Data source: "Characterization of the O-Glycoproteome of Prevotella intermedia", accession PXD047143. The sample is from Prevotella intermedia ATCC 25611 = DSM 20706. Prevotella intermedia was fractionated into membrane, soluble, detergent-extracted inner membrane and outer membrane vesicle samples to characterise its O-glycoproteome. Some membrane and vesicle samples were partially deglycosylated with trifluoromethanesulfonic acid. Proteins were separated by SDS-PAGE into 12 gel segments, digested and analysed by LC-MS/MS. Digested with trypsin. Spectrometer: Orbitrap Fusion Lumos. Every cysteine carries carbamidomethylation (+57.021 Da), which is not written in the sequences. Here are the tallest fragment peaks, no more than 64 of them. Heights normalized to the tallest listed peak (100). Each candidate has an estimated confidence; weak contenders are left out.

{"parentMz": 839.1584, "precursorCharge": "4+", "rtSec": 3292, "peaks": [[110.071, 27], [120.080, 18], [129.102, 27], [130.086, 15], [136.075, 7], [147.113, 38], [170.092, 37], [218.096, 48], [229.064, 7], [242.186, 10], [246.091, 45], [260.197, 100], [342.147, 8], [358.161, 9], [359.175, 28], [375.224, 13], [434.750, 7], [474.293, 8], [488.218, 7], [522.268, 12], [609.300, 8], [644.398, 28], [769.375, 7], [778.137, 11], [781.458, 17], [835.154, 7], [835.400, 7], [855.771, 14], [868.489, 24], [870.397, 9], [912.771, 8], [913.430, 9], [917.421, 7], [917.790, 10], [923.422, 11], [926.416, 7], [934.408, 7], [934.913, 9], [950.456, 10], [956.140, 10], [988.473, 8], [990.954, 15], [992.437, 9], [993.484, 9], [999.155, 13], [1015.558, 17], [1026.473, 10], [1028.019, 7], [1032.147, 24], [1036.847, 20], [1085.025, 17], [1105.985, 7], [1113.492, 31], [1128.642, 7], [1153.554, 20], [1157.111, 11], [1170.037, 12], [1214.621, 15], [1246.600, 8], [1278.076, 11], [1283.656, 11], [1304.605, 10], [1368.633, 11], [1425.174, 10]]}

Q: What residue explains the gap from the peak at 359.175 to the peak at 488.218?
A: The peaks are 129.043 apart, matching glutamate (E) with residue mass 129.043.

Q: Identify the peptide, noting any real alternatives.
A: NMLEDWHDAEQIREESLELFSHGLVDLK, 0.99

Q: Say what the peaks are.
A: 147.113 = y1, 260.197 = y2, 375.224 = y3, 474.293 = y4, 644.398 = y6, 781.458 = y7, 868.489 = y8, 434.750 = y8++, 1015.558 = y9, 1128.642 = y10, 1157.111 = y20++, 1214.621 = y21++, 855.771 = y22+++, 917.790 = y23+++, 956.140 = y24+++, 999.155 = y25+++, 1036.847 = y26+++, 246.091 = b2, 359.175 = b3, 488.218 = b4, 992.437 = b16++, 1113.492 = b18++, 1170.037 = b19++, 1032.147 = b26+++, 129.102 = y1-H2O, 130.086 = y1-NH3, 242.186 = y2-H2O, 229.064 = b2-NH3, 342.147 = b3-NH3, 1278.076 = b21-H2O++, 218.096 = a2, 358.161 = int(LED), 110.071 = immonium H, 120.080 = immonium F

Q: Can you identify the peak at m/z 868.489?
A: m/z 868.489 is due to y8, that is, the last 8 residues (SHGLVDLK), charge 1+.

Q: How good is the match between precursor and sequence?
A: Against the calculated m/z of 839.1581, the error is +0.3 ppm.

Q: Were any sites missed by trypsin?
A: The peptide has 1, after R13.